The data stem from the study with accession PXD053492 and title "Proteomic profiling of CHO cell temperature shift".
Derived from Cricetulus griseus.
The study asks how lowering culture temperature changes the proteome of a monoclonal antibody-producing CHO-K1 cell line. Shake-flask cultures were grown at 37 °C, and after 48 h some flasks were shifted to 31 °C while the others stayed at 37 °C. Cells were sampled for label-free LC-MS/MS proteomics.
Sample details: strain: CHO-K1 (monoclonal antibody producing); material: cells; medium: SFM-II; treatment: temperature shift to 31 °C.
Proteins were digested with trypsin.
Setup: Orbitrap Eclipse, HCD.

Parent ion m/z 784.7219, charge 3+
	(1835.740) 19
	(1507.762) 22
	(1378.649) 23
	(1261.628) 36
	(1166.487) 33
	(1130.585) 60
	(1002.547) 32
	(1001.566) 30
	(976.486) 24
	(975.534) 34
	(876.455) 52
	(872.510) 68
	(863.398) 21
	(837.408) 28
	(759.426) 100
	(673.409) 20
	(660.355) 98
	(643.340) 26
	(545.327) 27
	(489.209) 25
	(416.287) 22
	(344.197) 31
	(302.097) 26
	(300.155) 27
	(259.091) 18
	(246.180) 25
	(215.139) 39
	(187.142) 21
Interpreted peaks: y2 +VK at 246.180, y4 +GL at 416.287, y5 +E at 545.327, y6 +D at 660.355, y7 +V at 759.426, y8 +L at 872.510, y9 +E at 1001.566, y10 +E at 1130.585, b2 +IT at 215.139, b8 at 976.486, y14-H2O^2+ at 837.408, b3-H2O at 344.197, b6-H2O at 643.340, a2 at 187.142, int EE at 259.091, int LDA at 300.155, int DEG at 302.097
Proposed sequence: ITFLDAWEVM[+15.9949]EELVDEGLVK
Estimated confidence: high, 95%
Formula: C107H166N22O35S
Precursor mass error: -7.1 ppm
Explained intensity: 68%
Backbone bonds with an ion: 10 of 19
Protein match: Aldose reductase-related protein 2 (AKR1B8, O08782)
Residues whose order the peaks leave open: I1-T2, F3-E8, V9-M10, G17-L18, V19-K20